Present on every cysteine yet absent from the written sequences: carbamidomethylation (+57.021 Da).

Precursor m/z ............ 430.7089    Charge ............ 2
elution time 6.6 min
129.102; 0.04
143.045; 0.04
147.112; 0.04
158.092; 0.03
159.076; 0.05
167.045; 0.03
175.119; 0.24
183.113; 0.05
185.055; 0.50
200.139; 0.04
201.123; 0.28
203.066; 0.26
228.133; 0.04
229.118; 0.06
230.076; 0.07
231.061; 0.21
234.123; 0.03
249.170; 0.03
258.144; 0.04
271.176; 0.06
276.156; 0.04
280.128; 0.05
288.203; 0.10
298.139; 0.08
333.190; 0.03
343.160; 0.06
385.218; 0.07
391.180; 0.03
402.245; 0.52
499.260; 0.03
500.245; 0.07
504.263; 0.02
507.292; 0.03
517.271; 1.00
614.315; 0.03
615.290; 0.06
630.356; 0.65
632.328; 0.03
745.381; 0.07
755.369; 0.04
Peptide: DDLDNIR 0.99
Modifications: none; Calculated monoisotopic mass: 859.4036 Da; Precursor error: -0.4 ppm; Cleavages seen: 6 of 6; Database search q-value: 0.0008
Explained peaks:
- 175.119: y1
- 288.203: y2
- 402.245: y3
- 517.271: y4
- 630.356: y5
- 745.381: y6
- 231.061: b2
- 158.092: y1-17
- 271.176: y2-17
- 385.218: y3-17
- 499.260: y4-18
- 500.245: y4-17
- 203.066: a2
- 200.139: NI-28 internal
- 201.123: DL-28 internal
- 228.133: NI internal
- 229.118: DL internal
- 230.076: DN internal
- 343.160: LDN internal

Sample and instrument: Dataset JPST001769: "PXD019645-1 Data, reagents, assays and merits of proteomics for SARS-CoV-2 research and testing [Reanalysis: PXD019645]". Proteolysis was carried out with trypsin. Spectra were acquired on Orbitrap Fusion Lumos.